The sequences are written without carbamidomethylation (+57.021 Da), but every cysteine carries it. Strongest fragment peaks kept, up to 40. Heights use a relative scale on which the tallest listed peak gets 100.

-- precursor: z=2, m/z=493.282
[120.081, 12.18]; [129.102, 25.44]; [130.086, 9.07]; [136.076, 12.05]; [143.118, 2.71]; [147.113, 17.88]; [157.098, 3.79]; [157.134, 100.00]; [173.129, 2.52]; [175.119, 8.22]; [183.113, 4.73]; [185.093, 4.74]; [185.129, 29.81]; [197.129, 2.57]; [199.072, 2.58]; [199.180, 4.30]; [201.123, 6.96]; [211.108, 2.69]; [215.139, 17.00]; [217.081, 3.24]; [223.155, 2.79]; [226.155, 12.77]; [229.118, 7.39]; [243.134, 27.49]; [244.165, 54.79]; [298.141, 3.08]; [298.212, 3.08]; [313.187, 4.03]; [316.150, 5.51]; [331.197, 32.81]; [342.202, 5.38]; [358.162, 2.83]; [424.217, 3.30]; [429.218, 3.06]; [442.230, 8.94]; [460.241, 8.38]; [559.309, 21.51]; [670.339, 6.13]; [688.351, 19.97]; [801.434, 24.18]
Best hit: AILEVESPK
P(correct): 99%
Calculated monoisotopic mass: 984.5492 Da; Intensity explained: 89%; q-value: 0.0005; Protein match: M18 family aminopeptidase (TDE_2589, Q73K28); Species: Treponema denticola; Neutral mass: 984.549 Da; Residues whose order the peaks leave open: A1-I2
Peak identities:
- 129.102: y1-H2O+
- 130.086: y1-NH3+
- 147.113: y1+
- 157.098: SP-CO internal
- 157.134: a2+
- 185.093: SP internal
- 185.129: b2+
- 199.072: ES-H2O internal
- 201.123: EV-CO internal
- 211.108: EV-H2O internal
- 215.139: LE-CO internal
- 217.081: ES internal
- 226.155: y2-H2O+
- 229.118: EV internal
- 243.134: LE internal
- 244.165: y2+
- 298.141: VES-H2O internal
- 298.212: b3+
- 313.187: y3-H2O+
- 316.150: VES internal
- 331.197: y3+
- 342.202: LEV internal
- 358.162: EVE internal
- 442.230: y4-H2O+
- 460.241: y4+
- 559.309: y5+
- 670.339: y6-H2O+
- 688.351: y6+
- 801.434: y7+

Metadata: Source organism: Treponema denticola ATCC 35405. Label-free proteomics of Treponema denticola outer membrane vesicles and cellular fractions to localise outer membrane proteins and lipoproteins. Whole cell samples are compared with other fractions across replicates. Recorded for this sample: strain: ATCC 35405. Enzymatic digestion was performed using trypsin. Measurements were performed with Q Exactive as the instrument.